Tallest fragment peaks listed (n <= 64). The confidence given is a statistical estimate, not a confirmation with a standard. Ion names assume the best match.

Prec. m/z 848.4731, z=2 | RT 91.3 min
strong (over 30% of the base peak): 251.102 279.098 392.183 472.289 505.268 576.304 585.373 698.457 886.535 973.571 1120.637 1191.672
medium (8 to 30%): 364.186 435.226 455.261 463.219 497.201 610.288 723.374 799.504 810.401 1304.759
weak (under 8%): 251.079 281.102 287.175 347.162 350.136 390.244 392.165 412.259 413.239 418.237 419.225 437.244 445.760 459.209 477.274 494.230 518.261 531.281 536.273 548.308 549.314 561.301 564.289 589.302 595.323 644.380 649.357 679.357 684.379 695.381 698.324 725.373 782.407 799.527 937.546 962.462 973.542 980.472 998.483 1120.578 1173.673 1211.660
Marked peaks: 472.289: y4; 585.373: y5; 698.457: y6; 799.504: y7; 886.535: y8; 973.571: y9; 1120.637: y10; 1191.672: y11; 1304.759: y12; 279.098: b2; 392.183: b3; 505.268: b4; 576.304: b5; 723.374: b6; 810.401: b7; 998.483: b9; 455.261: y4-17; 1173.673: y11-18; 980.472: b9-18; 251.102: a2; 364.186: a3; 477.274: a4; 548.308: a5; 695.381: a6; 782.407: a7
ID: DYIIAFSSTIIPTVR (0.99)
Formula: C79H126N18O23; Precursor mass error: +4.3 ppm; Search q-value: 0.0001

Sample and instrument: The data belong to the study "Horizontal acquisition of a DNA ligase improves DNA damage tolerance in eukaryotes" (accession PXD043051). The sample was taken from Adineta vaga. Soluble protein extraction by Dounce lysis, dialysis, FASP tryptic digestion, nanoUHPLC (C18 25 cm) on timsTOF Pro (Bruker) nanoLC-MS/MS. Recorded for this sample: material: whole animal soluble protein extract. The protease here was trypsin. Acquired on timsTOF Pro.